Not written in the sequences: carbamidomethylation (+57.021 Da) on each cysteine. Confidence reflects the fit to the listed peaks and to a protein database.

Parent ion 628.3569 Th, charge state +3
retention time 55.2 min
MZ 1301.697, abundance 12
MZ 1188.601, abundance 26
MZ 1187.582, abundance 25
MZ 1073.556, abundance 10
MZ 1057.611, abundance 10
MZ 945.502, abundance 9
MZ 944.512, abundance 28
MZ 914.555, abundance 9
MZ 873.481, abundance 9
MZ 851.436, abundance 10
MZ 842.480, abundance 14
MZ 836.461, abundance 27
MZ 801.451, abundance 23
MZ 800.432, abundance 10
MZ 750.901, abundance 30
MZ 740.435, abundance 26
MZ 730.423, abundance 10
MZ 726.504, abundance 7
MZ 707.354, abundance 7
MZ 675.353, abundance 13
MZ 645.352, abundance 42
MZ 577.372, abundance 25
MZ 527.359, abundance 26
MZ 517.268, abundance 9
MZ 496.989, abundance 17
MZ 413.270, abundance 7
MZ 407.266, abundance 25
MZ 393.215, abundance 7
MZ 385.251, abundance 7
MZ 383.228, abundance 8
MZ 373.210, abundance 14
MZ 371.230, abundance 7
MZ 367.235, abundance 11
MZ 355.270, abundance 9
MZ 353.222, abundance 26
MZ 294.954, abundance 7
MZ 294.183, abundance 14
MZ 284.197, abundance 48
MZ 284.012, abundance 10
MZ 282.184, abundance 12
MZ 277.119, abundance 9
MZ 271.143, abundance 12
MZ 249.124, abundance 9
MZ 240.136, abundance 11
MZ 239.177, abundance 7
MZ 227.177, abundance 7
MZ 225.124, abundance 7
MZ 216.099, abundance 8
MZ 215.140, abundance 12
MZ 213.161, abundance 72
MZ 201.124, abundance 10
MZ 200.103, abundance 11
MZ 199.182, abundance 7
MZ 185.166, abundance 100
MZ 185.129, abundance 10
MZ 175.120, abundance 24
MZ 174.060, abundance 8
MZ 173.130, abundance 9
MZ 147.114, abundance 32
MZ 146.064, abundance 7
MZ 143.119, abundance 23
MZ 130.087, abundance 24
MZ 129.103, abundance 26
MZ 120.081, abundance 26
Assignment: VLAVSLINEALDKGSPEK
Probability correct: 99%
Could also be: none found
Modified residues: none | Formula: C83H143N21O28 | Calculated mass: 1882.0411 Da | Precursor error: +4.1 ppm | Neutral mass: 1882.049 Da | Order taken from the database: V1-L2, S5-I7, L11-D12, G14-S15, P16-E17
Annotation: y_1-H2O at 129.10, y_1-NH3 at 130.09, y_1 at 147.11, internal-SL-CO at 173.13, internal-LA at 185.13, a_2 at 185.17, internal-LI-CO at 199.18, internal-SL at 201.12, b_2 at 213.16, internal-LI at 227.18, b_3 at 284.20, internal-LAVS at 371.23, y_3 at 373.21, y_5 at 517.27, y_6 at 645.35, y_14++ at 750.90, y_15++ at 800.43, y_8 at 873.48, y_9 at 944.51, y_10 at 1073.56, y_11 at 1187.58

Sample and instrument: The sample originates from Homo sapiens. Protease: trypsin. MS2 fragmentation method: HCD.